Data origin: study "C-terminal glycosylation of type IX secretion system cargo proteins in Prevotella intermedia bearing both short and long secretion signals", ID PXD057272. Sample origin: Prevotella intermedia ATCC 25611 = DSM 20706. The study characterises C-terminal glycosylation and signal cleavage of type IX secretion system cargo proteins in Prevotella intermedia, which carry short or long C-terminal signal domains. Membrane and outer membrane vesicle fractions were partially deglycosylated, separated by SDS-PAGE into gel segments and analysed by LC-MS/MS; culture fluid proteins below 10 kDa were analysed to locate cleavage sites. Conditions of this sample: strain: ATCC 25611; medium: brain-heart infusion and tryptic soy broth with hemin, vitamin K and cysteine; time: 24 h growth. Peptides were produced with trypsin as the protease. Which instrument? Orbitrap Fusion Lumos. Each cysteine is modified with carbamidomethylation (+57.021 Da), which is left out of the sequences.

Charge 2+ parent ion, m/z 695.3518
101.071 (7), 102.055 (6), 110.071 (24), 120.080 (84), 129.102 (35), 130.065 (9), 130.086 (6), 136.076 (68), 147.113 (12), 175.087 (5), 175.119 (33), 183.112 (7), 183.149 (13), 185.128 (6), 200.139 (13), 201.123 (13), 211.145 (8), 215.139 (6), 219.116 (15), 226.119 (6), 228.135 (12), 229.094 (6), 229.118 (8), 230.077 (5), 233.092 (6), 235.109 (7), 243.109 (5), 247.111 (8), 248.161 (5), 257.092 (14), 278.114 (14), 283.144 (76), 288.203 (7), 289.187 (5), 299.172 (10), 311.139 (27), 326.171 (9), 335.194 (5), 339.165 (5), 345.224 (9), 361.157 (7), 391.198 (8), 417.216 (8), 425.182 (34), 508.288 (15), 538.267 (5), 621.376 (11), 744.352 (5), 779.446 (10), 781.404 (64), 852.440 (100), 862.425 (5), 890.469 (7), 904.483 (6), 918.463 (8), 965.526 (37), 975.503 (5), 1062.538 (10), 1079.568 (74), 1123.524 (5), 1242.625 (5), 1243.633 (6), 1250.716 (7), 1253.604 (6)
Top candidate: FYNLACLYAVR
Estimated confidence: almost certain, 99%
Could also be: none close
Modifications: only the fixed ones
Monoisotopic mass: 1388.6911 Da
Precursor mass error: -1.5 ppm
Share of listed intensity explained: 68%
Backbone bonds with an ion: 9 of 10
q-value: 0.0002
Observed mass: 1388.689 Da
Peak labels: 175.119: y1 | 345.224: y3 | 508.288: y4 | 621.376: y5 | 781.404: y6 | 852.440: y7 | 965.526: y8 | 1079.568: y9 | 1242.625: y10 | 311.139: b2 | 425.182: b3 | 538.267: b4 | 1062.538: y9-NH3 | 283.144: a2 | 185.128: internal-LA | 200.139: internal-NL-CO | 228.135: internal-NL | 235.109: internal-YA | 278.114: internal-YN | 299.172: internal-NLA | 391.198: internal-YNL | 120.080: immonium F | 136.076: immonium Y | 1243.633: y10 isotope